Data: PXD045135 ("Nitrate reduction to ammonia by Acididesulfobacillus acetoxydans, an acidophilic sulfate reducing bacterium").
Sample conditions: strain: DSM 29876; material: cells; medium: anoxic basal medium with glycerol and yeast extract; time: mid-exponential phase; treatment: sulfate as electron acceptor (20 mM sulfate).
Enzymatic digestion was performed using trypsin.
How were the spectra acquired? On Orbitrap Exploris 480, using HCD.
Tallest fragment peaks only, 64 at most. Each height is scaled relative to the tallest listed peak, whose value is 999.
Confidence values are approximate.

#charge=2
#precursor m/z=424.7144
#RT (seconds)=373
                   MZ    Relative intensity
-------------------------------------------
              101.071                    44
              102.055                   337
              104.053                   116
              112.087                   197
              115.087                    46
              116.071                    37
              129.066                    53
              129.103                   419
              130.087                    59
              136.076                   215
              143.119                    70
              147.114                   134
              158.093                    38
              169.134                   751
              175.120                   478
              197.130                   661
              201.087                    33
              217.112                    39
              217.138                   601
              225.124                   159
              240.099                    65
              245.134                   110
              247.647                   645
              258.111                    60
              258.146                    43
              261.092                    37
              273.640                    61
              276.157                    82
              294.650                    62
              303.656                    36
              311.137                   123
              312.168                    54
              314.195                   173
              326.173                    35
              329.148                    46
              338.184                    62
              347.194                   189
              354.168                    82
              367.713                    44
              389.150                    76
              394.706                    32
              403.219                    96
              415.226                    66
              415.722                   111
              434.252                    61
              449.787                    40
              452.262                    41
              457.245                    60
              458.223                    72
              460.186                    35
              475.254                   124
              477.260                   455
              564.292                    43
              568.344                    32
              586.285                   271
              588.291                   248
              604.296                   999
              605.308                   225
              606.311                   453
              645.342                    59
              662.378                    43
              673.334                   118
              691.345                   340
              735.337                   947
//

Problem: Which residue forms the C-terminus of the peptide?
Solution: K, lysine.

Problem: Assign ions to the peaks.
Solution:
101.071  Q immonium
102.055  E immonium
104.053  M immonium
129.103  y1-H2O
130.087  y1-NH3
147.114  y1
217.138  a2
245.134  b2
258.146  y2-H2O
276.157  y2
311.137  int. EQA-H2O
329.148  int. EQA
347.194  y3
389.150  int. MEQ
457.245  y4-H2O
458.223  y4-NH3
460.186  int. MEQA
475.254  y4
586.285  y5-H2O
604.296  y5
735.337  y6

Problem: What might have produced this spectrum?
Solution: LMEQAEK (firm)

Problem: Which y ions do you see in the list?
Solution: y1, y2, y3, y4, y5 and y6.

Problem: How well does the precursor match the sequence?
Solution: That is an error of +3.9 ppm, since the calculated m/z is 424.7128.